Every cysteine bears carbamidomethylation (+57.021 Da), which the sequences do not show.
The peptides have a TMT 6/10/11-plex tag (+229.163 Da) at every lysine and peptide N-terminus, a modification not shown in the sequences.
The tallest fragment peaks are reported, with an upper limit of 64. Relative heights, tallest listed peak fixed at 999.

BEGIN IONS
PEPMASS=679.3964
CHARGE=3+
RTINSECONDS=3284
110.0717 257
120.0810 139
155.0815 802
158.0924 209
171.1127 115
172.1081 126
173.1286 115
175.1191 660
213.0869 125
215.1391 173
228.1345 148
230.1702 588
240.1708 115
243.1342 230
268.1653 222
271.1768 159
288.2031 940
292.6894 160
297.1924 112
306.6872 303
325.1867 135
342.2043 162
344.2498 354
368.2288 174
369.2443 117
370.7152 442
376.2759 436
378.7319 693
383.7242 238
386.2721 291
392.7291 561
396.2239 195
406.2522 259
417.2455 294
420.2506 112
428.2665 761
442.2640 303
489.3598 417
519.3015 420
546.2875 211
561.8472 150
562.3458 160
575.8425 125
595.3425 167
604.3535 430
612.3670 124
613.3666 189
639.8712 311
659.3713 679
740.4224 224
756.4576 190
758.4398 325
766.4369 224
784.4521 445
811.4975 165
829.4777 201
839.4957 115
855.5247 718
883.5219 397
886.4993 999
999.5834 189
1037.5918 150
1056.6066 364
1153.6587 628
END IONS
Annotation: 155.0815: internal PG | 158.0924: y1-NH3 | 171.1127: internal GL | 175.1191: y1 | 215.1391: internal LE-CO | 228.1345: internal GLG | 230.1702: cleaved tag | 243.1342: internal LE | 268.1653: internal PGL | 271.1768: y2-NH3 | 288.2031: y2 | 306.6872: b3(2+) | 325.1867: internal PGLG | 342.2043: b4(2+) | 370.7152: y6-H2O(2+) | 383.7242: b5-H2O(2+) | 386.2721: b1 | 392.7291: b5(2+) | 396.2239: internal PGLGA | 417.2455: y3 | 442.2640: b6(2+) | 519.3015: b8(2+) | 546.2875: y4 | 575.8425: b9(2+) | 595.3425: b3-NH3 | 604.3535: b10(2+) | 612.3670: b3 | 639.8712: b11(2+) | 659.3713: y5 | 756.4576: a5 | 758.4398: y6 | 766.4369: b5-H2O | 784.4521: b5 | 829.4777: y7 | 855.5247: a6 | 883.5219: b6 | 886.4993: y8 | 999.5834: y9 | 1037.5918: b8 | 1056.6066: y10 | 1153.6587: y11
ID: RPEATVPGLGAVLEELR (0.99)
Mods: only the fixed ones
Monoisotopic mass: 2035.1629 Da
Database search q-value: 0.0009
Protein: Pentraxin-related protein PTX3 (Ptx3, P48759)
Location: 141-157
Precursor neutral mass: 2035.167 Da
Residues the ladder does not order: P2-E3

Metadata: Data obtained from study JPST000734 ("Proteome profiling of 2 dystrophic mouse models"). Species of origin: Mus musculus. Sample conditions: strain: C57BL/6 background; material: tibialis anterior muscle; health: mixed: healthy and Duchenne muscular dystrophy models; multiplexed genotypes: wild type, mdx, mdx52 (3 mice each); fraction: IEF fraction 66. Digest: trypsin. Spectra from Q Exactive, fragmentation method HCD.